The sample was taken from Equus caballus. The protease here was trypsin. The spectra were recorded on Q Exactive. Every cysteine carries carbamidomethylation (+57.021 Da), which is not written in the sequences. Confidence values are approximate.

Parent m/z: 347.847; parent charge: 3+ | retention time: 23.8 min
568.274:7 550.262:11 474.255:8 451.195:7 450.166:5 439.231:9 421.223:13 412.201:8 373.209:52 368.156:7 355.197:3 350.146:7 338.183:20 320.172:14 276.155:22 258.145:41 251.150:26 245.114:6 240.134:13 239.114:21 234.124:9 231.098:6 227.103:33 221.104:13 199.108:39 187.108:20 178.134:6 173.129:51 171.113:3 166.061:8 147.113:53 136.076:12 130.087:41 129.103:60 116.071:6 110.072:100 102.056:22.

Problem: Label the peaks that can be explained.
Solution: 147.113 (y1); 276.155 (y2); 373.209 (y3); 187.108 (y3^2); 474.255 (y4); 338.183 (b3); 439.231 (b4); 568.274 (b5); 129.103 (y1-18); 130.087 (y1-17); 258.145 (y2-18); 355.197 (y3-18); 412.201 (y7-18^2); 320.172 (b3-18); 421.223 (b4-18); 550.262 (b5-18); 173.129 (a2); 171.113 (int. TP-28); 199.108 (int. TP); 221.104 (int. HT-18); 227.103 (int. PE); 231.098 (int. TE); 239.114 (int. HT); 251.150 (int. LH); 350.146 (int. HTE-18); 368.156 (int. HTE); 102.056 (Imm-E); 110.072 (Imm-H)

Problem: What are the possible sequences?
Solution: SLHTETPEK, probability 99%

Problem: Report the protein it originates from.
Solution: Alpha-2-macroglobulin (A2M, F6QAD8), residues 38 to 46.

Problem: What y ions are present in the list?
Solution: y1, y2, y3 and y4.

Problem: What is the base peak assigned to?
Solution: m/z 110.072 is identified as Imm-H, representing the immonium ion of histidine.